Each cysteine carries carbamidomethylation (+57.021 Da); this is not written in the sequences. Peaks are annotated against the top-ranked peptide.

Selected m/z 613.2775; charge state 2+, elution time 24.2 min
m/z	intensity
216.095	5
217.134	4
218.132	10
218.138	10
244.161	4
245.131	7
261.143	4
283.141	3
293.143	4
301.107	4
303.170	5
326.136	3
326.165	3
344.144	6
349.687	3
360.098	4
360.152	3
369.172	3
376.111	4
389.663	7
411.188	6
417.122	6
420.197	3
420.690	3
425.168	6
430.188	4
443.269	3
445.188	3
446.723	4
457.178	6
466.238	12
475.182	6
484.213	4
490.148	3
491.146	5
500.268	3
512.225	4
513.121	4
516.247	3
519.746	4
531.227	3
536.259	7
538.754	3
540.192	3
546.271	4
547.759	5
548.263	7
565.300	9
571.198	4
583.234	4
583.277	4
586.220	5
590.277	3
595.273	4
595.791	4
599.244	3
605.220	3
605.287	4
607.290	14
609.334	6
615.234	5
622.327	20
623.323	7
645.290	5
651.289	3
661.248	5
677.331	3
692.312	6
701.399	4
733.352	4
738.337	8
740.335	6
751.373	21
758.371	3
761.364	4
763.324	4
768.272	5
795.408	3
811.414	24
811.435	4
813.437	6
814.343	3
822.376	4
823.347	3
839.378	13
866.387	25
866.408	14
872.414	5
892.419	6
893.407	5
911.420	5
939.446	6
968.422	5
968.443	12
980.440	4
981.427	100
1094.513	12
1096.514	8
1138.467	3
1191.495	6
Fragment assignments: none made
Peptide matches: unknown
Observed mass: 1224.540 Da

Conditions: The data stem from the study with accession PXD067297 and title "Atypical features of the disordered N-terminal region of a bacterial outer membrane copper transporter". Species sampled: Caulobacter vibrioides NA1000. Conditions of this sample: strain: NA1000; medium: PYE. Protein digestion was performed with trypsin. The instrument was timsTOF Pro.